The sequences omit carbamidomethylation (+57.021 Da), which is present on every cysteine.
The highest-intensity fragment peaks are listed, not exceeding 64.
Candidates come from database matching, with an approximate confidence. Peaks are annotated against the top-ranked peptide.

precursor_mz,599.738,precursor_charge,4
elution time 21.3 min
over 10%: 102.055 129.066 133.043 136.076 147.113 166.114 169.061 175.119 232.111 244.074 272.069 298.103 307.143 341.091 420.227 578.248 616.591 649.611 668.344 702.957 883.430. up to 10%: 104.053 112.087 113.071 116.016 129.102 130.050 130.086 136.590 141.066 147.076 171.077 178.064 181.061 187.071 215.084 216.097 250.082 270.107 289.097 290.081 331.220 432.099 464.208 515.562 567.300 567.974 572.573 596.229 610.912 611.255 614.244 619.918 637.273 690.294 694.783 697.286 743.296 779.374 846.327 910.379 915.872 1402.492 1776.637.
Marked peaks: 175.12 = y1+ +R | 331.22 = y2+ +R | 166.11 = y2++ | 464.21 = y7++ | 637.27 = y10++ +NTM | 694.78 = y11++ +D | 515.56 = y12+++ +R | 578.25 = y14+++ +GM | 616.59 = y15+++ +D | 649.61 = y16+++ +V | 702.96 = y17+++ +C | 290.08 = b2+ +EC | 690.29 = y5-NH3+ | 910.38 = y7-NH3+ | 915.87 = y15-NH3++ | 272.07 = b2-H2O+ | 432.10 = b3-H2O+ | 102.06 = a1+ | 216.10 = int. NT | 104.05 = M immonium | 112.09 = R-NH3 immonium | 133.04 = C(cam) immonium | 136.08 = Y immonium
Call: ECCVDGMRDNTMGYTCDRR
Certainty: 0.99
Modified residues: only the fixed ones; Formula: C90H146N32O35S5; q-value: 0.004; Neutral mass: 2394.923 Da; Order taken from the database: E1-C2, G6-M7, N10-M12, G13-D17

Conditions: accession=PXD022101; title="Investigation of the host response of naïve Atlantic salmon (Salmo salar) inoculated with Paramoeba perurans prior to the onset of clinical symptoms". The sample under study is from Salmo salar. Naive Atlantic salmon were challenged with the amoeba Paramoeba perurans, the cause of amoebic gill disease, and gill and serum were sampled from unchallenged controls and at 2, 3, 4, 7, 9, 11 and 14 days post-inoculation (four fish per timepoint). Label-free proteomics compared each timepoint with naive controls to characterise the early host immune response. This deposit holds serum runs only. Sample conditions: material: blood serum. The digesting enzyme was trypsin. The instrument was Q Exactive, and the fragmentation method was HCD.